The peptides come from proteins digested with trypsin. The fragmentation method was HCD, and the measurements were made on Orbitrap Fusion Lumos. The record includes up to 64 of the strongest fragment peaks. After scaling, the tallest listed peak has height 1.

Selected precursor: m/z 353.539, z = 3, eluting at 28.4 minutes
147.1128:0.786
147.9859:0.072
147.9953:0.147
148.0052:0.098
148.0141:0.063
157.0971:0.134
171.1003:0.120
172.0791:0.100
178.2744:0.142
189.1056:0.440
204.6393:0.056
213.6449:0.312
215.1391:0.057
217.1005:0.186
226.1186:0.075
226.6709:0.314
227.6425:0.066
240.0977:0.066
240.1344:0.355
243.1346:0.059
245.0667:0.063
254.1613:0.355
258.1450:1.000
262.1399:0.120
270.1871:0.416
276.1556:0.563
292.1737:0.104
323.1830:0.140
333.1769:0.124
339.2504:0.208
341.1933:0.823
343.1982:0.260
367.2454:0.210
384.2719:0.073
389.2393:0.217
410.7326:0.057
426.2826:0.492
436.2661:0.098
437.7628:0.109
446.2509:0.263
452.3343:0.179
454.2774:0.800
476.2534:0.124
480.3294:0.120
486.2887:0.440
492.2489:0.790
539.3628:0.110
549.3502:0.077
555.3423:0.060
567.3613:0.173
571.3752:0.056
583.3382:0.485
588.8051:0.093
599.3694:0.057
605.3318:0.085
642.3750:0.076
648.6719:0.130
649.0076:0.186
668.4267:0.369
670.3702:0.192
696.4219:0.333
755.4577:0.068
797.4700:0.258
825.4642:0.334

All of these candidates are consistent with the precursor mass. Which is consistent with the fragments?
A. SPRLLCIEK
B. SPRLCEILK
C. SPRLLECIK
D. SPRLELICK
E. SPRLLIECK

Candidate A, SPRLLCIEK.

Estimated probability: 0.99
Fragment annotation:
147.11  y1
276.16  y2
389.24  y3
492.25  y4
605.33  y5
437.76  y7++
486.29  y8++
341.19  b3
171.10  b3++
454.28  b4
227.64  b4++
567.36  b5
670.37  b6
258.15  y2-H2O
323.18  b3-H2O
436.27  b4-H2O
549.35  b5-H2O
157.10  a2
426.28  a4
539.36  a5
642.38  a6
189.11  internal LC-CO
215.14  internal IE-CO
217.10  internal LC
243.13  internal IE
254.16  internal PR
367.25  internal PRL
480.33  internal PRLL
583.34  internal PRLLC
696.42  internal PRLLCI